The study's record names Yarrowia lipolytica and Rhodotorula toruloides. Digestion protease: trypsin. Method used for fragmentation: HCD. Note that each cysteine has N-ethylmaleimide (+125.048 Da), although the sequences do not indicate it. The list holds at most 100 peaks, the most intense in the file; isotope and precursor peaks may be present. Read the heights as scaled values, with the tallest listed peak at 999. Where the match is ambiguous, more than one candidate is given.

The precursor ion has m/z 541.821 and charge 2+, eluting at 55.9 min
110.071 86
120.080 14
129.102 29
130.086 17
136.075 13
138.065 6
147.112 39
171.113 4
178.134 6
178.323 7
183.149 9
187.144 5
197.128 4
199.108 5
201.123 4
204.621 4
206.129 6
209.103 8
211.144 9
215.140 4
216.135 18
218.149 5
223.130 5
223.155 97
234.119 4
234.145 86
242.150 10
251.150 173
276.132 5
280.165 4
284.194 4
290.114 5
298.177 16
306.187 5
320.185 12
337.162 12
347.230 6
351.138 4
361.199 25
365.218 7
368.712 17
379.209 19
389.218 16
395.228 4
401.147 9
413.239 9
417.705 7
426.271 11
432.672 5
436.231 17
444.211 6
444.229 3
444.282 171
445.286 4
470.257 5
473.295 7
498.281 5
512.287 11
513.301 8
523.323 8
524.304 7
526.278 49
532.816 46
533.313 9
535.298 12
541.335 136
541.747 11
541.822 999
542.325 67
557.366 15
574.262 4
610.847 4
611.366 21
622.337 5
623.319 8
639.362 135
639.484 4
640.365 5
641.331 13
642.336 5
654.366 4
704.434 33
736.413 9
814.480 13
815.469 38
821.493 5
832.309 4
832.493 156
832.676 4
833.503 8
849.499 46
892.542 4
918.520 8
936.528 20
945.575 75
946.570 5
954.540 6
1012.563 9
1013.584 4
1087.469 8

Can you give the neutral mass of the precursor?
Neutral mass: 1081.627 Da; formula: (m/z − 1.00728) × 2.

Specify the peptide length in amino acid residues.
It has 9 residues.

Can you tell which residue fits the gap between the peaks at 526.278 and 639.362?
Peak-to-peak difference 113.084; matches leucine or isoleucine (L/I), residue mass 113.084.

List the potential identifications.
HLQFIPLSK (prob. 99%)

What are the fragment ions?
Imm-H at 110.071, Imm-F at 120.080, y1-H2O at 129.102, y1-NH3 at 130.086, y1 at 147.112, int(IP-CO) at 183.149, int(LS) at 201.123, int(IP) at 211.144, y2-H2O at 216.135, a2 at 223.155, y2 at 234.145, int(LQ) at 242.150, b2 at 251.150, int(QF) at 276.132, int(PLS-H2O) at 280.165, int(PLS) at 298.177, b5^2 at 320.185, y3 at 347.230, b3-H2O at 361.199, b6^2 at 368.712, b3 at 379.209, int(LQF) at 389.218, y4-H2O at 426.271, y4 at 444.282, y4 isotope at 445.286, y8^2 at 473.295, a4 at 498.281, b4 at 526.278, prec-H2O^2 at 532.816, prec-H2O^2 isotope at 533.313, prec^2 at 541.822, prec^2 isotope at 542.325, y5 at 557.366, a5 at 611.366, b5-NH3 at 622.337, b5 at 639.362, b5 isotope at 640.365, y6 at 704.434, b6 at 736.413, y7-H2O at 814.480, y7-NH3 at 815.469, y7 at 832.493, y7 isotope at 833.503, b7 at 849.499, b8-H2O at 918.520, b8 at 936.528, y8 at 945.575